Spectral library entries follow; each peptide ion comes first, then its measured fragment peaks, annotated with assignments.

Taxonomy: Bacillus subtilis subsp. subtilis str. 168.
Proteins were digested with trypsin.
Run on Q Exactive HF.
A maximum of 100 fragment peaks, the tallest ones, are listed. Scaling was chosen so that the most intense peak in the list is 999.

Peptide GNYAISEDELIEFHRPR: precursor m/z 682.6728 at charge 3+
[101.478,48]
[102.055,120] "imm. E"
[105.990,49]
[110.072,314] "imm. H"
[111.148,54]
[118.255,50]
[120.081,279] "imm. F"
[127.050,156]
[128.051,48]
[129.102,299]
[134.038,51]
[136.076,999] "imm. Y"
[138.091,127]
[144.077,50] "a2"
[147.058,81]
[147.113,65]
[155.045,151] "b2-NH3"
[155.053,47]
[155.907,55]
[158.093,68] "y1-NH3"
[159.076,53]
[171.113,53]
[171.608,53]
[172.071,383] "b2"
[172.210,53]
[173.128,95] "internal-IS-CO"
[175.119,94] "y1"
[178.645,60]
[183.113,67] "internal-IS-H2O"
[185.165,87]
[185.629,63]
[201.123,364] "internal-IS"
[211.108,57]
[228.134,152]
[228.472,57]
[229.118,501]
[232.140,411]
[235.107,85] "internal-YA"
[244.165,174]
[245.077,64] "internal-ED"
[254.294,52]
[255.644,58]
[262.488,52]
[272.171,127] "y2"
[290.113,216]
[304.829,171]
[307.139,70] "a3"
[332.604,55]
[335.135,406] "b3"
[347.167,73]
[361.150,145]
[363.271,58]
[389.145,198] "b4-NH3"
[406.171,202] "b4"
[418.204,82]
[496.251,70]
[503.710,52]
[505.236,241]
[506.358,54]
[507.581,56]
[519.256,62] "b5"
[554.293,58]
[576.272,86]
[598.830,80] "y9++"
[611.221,57]
[625.653,89] "y15+++"
[625.784,79]
[626.038,90]
[677.653,75]
[720.865,108] "y11++"
[723.343,62]
[738.001,63]
[738.668,153]
[740.372,242]
[764.381,875] "y12++"
[769.585,72]
[796.018,274]
[820.923,857] "y13++"
[833.710,273]
[856.443,336] "y14++"
[856.944,424] "y14++ isotope"
[877.393,76]
[902.916,57]
[937.971,185] "y15++"
[1050.468,60]
[1063.448,59]
ID confidence: almost certain

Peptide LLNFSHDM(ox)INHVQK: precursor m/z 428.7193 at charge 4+
[101.071,31] "imm. Q"
[102.055,41]
[109.076,73]
[110.072,416] "imm. H"
[120.081,464] "imm. F"
[129.102,379] "y1-H2O"
[130.086,147] "y1-NH3"
[136.076,238]
[138.091,39] "y2++"
[141.102,45]
[143.118,33]
[147.113,189] "y1"
[149.045,68]
[161.128,38]
[167.055,109]
[175.086,31]
[175.119,112]
[183.113,73]
[185.165,30]
[191.118,123]
[193.097,35]
[197.129,41]
[199.180,605] "a2"
[200.139,52]
[201.123,36]
[210.735,40]
[210.741,174]
[211.108,30]
[211.144,33]
[215.139,204]
[219.113,60]
[225.043,35]
[225.098,85]
[227.175,152] "b2"
[228.134,132]
[232.165,30]
[234.124,185]
[234.145,42]
[237.135,38]
[240.134,60]
[243.134,307]
[251.150,32]
[253.093,54]
[257.161,58] "y2-H2O"
[258.145,82] "y2-NH3"
[260.197,58]
[262.119,53]
[275.161,41]
[275.171,60] "y2"
[312.177,30]
[316.177,36]
[333.202,62]
[341.018,52]
[354.141,32]
[356.192,38]
[357.696,38]
[359.028,999]
[373.256,54]
[374.240,59] "y3"
[381.181,77]
[405.219,66]
[408.864,29] "y10+++"
[425.263,30]
[439.883,37]
[446.213,33]
[447.099,38]
[456.273,94]
[461.215,71]
[461.549,109]
[464.786,260]
[469.252,53]
[479.261,31]
[484.550,79]
[490.226,75]
[490.561,80]
[494.267,42] "y4-NH3"
[495.901,314] "y12+++"
[501.921,50]
[509.751,101]
[512.815,30]
[521.328,202]
[524.769,85]
[527.921,48]
[533.596,235] "y13+++"
[533.775,141]
[556.732,33]
[569.277,62] "y9++"
[573.822,78]
[580.310,56]
[585.849,64]
[593.315,35]
[607.305,35]
[607.328,45]
[612.793,134] "y10++"
[655.351,30]
[686.327,122] "y11++"
[691.319,37]
[734.838,30] "y12-NH3++"
[743.348,48] "y12++"
[1000.486,31] "y8"
ID confidence: almost certain